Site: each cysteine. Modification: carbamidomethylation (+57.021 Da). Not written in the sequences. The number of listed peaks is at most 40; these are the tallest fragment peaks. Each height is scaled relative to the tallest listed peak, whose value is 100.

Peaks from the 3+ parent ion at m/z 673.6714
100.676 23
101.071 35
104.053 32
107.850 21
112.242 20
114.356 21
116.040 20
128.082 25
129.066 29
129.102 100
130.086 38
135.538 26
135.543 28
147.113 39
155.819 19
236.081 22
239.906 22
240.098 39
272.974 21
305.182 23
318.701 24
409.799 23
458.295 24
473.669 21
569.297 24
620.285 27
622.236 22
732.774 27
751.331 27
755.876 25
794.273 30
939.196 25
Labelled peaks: 129.102 y1-H2O, 147.113 y1, 240.098 b2-NH3, 130.086 y1-NH3, 101.071 a1, 104.053 immonium M, 751.331 y6, 620.285 y5, 755.876 b12-H2O 2+, 569.297 b9-H2O 2+
Likeliest peptide: QQLEQRLMQLMESEQK
Confidence: 60%
Alternatives: something else (prob. 40%)
Precursor neutral mass: 2017.992 Da

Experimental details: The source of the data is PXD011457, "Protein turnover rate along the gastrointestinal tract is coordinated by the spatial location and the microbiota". Sample from Mus musculus. Digestion was done with trypsin. Acquired with HCD fragmentation.